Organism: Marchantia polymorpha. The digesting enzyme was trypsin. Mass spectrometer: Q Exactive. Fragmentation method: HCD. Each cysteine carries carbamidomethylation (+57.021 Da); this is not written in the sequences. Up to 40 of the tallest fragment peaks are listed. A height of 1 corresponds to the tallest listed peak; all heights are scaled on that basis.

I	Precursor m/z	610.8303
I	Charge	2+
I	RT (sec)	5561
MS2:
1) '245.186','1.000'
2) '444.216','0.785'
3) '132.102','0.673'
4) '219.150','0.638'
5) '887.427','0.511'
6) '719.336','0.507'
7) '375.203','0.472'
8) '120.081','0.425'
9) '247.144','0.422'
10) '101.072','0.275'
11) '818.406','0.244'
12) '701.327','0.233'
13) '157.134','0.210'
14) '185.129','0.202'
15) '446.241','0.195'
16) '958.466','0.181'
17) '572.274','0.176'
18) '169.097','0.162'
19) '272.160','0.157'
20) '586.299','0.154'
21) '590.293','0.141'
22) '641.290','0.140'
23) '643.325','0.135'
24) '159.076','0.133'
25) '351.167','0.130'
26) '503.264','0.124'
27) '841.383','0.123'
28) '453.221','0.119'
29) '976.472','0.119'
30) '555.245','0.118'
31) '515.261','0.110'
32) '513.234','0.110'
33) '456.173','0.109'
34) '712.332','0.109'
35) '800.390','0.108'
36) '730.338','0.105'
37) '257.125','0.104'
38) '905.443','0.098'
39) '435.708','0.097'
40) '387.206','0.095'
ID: FVQAGSEVSALL
Reliability: 99%
Chemical formula: C55H89N13O18 | Intensity explained: 72% | From protein: ATP synthase subunit beta, chloroplastic (atpB, P06284) | Species: Marchantia polymorpha | Observed mass: 1219.646 Da
Peak identities:
101.072	imm Q
120.081	imm F
132.102	y1
157.134	int AL-CO
159.076	int SA
185.129	int AL
219.150	a2
245.186	y2
247.144	b2
257.125	int QAG
272.160	int SAL
375.203	b3
446.241	b4
503.264	b5
590.293	b6
701.327	b7-H2O
719.336	b7
800.390	b8-H2O
818.406	b8
887.427	b9-H2O
905.443	b9
958.466	b10-H2O
976.472	b10